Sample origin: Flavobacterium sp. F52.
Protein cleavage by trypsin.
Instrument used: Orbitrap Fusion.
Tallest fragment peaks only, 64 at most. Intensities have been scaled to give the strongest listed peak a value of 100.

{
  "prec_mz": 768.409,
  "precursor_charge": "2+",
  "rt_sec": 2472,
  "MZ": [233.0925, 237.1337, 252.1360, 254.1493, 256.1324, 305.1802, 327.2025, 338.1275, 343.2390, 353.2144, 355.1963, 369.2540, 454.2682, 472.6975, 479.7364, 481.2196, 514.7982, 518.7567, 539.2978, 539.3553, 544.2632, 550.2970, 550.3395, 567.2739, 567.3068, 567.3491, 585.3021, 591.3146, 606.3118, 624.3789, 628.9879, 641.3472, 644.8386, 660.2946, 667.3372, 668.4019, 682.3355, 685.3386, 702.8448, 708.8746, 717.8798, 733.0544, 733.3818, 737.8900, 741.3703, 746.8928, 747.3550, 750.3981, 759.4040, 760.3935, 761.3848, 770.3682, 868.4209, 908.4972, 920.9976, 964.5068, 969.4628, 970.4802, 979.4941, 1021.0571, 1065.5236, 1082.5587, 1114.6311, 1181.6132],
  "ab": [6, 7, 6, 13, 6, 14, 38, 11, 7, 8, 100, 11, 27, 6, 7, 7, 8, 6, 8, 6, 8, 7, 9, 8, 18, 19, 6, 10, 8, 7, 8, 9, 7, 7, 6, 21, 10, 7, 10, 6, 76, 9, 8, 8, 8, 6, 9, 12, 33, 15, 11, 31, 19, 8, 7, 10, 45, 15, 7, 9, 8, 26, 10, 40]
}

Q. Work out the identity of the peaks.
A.
ion	m/z
int PGV	254.1493
b3	256.1324
y3	305.1802
a4	327.2025
int PGVV	353.2144
b4	355.1963
b5	454.2682
a6	539.3553
y5-17	550.2970
y5	567.3068
b6	567.3491
y10(2+)	591.3146
b7	668.4019
y6	682.3355
y13-18(2+)	708.8746
y13(2+)	717.8798
prec-18(2+)	759.4040
y7	868.4209
y8	969.4628
y9-17	1065.5236
y9	1082.5587
y10	1181.6132

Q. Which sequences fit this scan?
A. TPGVVLTWDYVTGK (confidence 0.99)

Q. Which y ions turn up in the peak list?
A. y3, y5, y6, y7, y8, y9, y10 and y13.

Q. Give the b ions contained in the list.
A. b3, b4, b5, b6 and b7.